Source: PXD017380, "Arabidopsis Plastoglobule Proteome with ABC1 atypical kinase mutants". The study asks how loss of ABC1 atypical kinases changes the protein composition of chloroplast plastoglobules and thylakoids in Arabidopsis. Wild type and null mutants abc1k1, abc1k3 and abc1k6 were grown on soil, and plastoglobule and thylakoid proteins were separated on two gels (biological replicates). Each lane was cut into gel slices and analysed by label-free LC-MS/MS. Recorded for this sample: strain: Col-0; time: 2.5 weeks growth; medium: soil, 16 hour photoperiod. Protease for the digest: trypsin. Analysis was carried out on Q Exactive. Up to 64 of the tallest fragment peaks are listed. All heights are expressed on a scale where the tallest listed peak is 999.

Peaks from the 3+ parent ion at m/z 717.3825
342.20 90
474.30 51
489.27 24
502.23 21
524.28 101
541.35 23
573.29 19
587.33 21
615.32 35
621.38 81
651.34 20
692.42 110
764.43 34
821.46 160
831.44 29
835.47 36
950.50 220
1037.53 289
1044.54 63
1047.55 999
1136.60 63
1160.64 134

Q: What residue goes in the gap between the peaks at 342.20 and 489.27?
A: The interval measures 147.07 and matches phenylalanine (F), residue mass 147.07.

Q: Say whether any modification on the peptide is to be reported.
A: Yes. Present: oxidation on M9.

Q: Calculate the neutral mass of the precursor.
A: It comes to 2149.126 Da, via (m/z − 1.00728) × 3.

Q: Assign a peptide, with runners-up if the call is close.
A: VIEFPVASM[Oxidation]LPEEAFSVIR
Posterior probability: 99%
Alternative assignments: n/a

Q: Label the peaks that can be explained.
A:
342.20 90 b3+
474.30 51 y4+
489.27 24 b4+
502.23 21 internal PVASM[Oxidation]
524.28 101 y9++
541.35 23 unknown
573.29 19 unknown
587.33 21 unknown
615.32 35 unknown
621.38 81 y5+
651.34 20 unknown
692.42 110 y6+
764.43 34 unknown
821.46 160 y7+
831.44 29 y15++
835.47 36 unknown
950.50 220 y8+
1037.53 289 unknown
1044.54 63 unknown
1047.55 999 y9+
1136.60 63 unknown
1160.64 134 y10+

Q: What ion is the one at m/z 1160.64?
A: The ion y10+ gives the peak at m/z 1160.64; it corresponds to the last 10 residues (LPEEAFSVIR), charge 1+.

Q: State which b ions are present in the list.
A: b3 and b4.